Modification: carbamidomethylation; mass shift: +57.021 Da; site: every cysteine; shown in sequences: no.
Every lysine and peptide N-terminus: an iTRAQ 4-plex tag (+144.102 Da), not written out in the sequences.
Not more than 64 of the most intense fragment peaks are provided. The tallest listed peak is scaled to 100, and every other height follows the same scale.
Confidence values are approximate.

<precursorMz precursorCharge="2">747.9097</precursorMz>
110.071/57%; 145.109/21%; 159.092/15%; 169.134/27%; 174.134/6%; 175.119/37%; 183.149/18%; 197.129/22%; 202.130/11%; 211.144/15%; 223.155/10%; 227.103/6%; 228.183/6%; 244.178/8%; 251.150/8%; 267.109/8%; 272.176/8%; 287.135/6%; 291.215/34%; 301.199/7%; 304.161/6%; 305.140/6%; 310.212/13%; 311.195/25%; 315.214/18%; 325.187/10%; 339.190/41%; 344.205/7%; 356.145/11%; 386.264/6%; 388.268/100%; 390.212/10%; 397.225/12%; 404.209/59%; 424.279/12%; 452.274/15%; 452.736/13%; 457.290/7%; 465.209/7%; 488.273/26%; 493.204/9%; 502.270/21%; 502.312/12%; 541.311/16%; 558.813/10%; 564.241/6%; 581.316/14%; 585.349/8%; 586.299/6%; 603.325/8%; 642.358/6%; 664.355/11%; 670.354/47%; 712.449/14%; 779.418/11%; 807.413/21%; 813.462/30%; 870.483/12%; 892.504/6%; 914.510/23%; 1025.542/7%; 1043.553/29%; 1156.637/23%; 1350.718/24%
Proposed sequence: GHLETPIWIER
Estimated probability: 99%
Modified residues: only the fixed ones
Elemental formula: C66[13C]3H107N18[15N]O18
Monoisotopic mass: 1493.8112 Da
Mass error: -4.3 ppm
Matched intensity: 40%
Bonds covered: 9 of 10
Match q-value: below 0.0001
Assignments:
110.071	H immonium
145.109	cleaved tag
159.092	W immonium
174.134	a1
175.119	y1
202.130	b1
287.135	y2-NH3
304.161	y2
311.195	a2
339.190	b2
390.212	b6++
397.225	internal PIW
424.279	a3
452.274	b3
581.316	b4
586.299	y4-NH3
603.325	y4
664.355	b5-H2O
779.418	b6
813.462	y6
892.504	b7
914.510	y7
1025.542	y8-H2O
1043.553	y8
1156.637	y9

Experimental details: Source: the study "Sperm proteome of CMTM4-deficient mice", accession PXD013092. The sample was sourced from Mus musculus. Conditions of this sample: material: sperm; itraq mix: Cmtm4 knockout and wild type. The digest was prepared with trypsin. The data come from Q Exactive.